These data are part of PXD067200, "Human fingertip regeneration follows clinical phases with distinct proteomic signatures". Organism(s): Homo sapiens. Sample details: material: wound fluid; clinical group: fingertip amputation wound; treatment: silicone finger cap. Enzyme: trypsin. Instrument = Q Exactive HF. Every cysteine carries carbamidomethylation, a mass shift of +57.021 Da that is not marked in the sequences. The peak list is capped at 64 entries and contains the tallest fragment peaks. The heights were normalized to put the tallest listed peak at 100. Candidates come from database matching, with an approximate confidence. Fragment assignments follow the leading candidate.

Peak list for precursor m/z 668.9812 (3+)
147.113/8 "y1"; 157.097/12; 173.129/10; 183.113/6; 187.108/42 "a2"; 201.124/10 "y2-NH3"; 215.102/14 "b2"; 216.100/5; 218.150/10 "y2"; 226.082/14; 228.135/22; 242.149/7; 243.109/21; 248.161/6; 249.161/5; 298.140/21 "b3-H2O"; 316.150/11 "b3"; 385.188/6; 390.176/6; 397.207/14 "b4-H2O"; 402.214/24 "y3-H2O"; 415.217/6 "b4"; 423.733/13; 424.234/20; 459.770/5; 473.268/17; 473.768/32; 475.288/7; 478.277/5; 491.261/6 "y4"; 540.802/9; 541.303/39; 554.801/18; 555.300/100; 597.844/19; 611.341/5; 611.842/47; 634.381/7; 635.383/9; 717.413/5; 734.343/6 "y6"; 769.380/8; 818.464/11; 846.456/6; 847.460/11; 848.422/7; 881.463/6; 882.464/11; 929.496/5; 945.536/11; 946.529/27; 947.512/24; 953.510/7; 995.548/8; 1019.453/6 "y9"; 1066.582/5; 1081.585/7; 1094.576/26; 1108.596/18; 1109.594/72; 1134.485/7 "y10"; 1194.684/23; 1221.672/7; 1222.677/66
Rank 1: DVTVLQNTDGNNNEAW[Oxidation]AK
Est. probability: 75%
Could also be: something unlisted, 25%